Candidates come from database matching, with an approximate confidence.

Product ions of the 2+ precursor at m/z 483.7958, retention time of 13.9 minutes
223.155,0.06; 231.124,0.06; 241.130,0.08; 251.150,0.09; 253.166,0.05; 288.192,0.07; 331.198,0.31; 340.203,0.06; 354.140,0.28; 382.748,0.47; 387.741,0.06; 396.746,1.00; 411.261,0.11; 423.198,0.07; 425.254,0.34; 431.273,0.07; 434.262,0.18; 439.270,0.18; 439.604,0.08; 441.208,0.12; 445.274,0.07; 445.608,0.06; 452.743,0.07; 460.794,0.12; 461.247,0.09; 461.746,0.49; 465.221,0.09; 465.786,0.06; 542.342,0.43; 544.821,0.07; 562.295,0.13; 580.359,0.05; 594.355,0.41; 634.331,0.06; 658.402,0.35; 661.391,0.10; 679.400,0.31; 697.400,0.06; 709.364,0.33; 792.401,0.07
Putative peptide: IRSGKHIGV [99%]
Mods: none
Mass error: -0.0 ppm
Bond coverage: 4 of 8
Organism: Homo sapiens
Precursor neutral mass: 965.577 Da
Residues whose order the peaks leave open: I1-R2, S3-K5, G8-V9
Interpreted peaks:
b2-NH3+	253.166
y3+	288.192
b6-H2O++	331.198
b6++	340.203
b7-H2O++	387.741
b7++	396.746
y4+	425.254
b5+	542.342
b6-H2O+	661.391
b6+	679.400
y7+	697.400
Likely co-fragmented peptide: TRFTGATGR/2 at m/z 483.76, with y5+ 461.247, y6+ 562.295, b6+ 634.331, y7+ 709.364, b8+ 792.401

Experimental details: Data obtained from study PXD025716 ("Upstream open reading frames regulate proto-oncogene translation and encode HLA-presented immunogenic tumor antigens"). Sample organism: Homo sapiens. HLA class I immunoaffinity purification with pan-HLA antibody W6/32 from CD34-enriched progenitor cells; peptides separated on 25 cm PepMap nano-LC column, 90 min gradient, Orbitrap Fusion Lumos, data-dependent top-speed CID, m/z 400–650. Sample details: material: CD34-enriched hematopoietic progenitor cells from mobilized blood; clinical group: benign (no hematological malignancy); extract: HLA class I peptides (W6/32 immunoaffinity); method: nano-LC-MS/MS, Orbitrap Fusion Lumos, CID, positive. The peptides went into the measurement without being digested by a protease. Fragmentation used: CID.